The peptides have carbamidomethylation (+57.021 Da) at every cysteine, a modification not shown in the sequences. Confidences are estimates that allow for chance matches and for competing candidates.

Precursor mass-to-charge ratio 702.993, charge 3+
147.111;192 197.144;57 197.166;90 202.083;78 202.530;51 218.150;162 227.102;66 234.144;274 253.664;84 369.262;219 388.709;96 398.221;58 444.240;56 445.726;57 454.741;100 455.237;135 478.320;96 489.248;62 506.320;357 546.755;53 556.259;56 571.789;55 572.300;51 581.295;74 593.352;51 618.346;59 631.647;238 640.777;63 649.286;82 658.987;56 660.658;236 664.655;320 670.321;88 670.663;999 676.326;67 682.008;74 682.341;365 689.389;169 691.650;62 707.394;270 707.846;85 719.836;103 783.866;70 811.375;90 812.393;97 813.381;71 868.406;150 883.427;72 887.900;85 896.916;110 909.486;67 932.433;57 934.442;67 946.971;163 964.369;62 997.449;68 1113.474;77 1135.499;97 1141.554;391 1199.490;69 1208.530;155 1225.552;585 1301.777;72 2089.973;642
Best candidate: RLVHSNSNSDDAETSM[Oxidation]ISK 0.99
Explained intensity: 38%
Bond coverage: 12 of 18
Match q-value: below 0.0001
Protein: Cullin-1 (SMACR_07196, A0A8S8ZRM1)
Protein positions: 473-491
Protein's organism: Sordaria macrospora
Measured neutral mass: 2105.957 Da
Residues whose order the peaks leave open: R1-V3, S7-N8, S9-D10, S15-I17
Matched peaks: [(147.11, "y1"), (234.14, "y2"), (581.30, "y5"), (682.34, "y6"), (811.38, "y7"), (997.45, "y9"), (1199.49, "y11"), (369.26, "b3"), (506.32, "b4"), (253.66, "b4 2+"), (593.35, "b5"), (707.39, "b6"), (454.74, "b8 2+"), (1225.55, "b11"), (618.35, "y6-CH4SO"), (689.39, "b6-H2O"), (388.71, "b7-H2O 2+"), (445.73, "b8-H2O 2+"), (489.25, "b9-H2O 2+"), (546.76, "b10-H2O 2+"), (1208.53, "b11-NH3"), (478.32, "a4")]

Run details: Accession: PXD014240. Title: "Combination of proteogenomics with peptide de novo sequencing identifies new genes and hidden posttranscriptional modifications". The sample material stems from Sordaria macrospora. Conditions of this sample: strain: R19027 (wild type); genotype: wild type; genome: PRJNA391581; material: mycelium; time: 7 days; medium: BMM liquid medium; method: trypsin digestion, pH 8. Enzymatic digestion was performed using trypsin.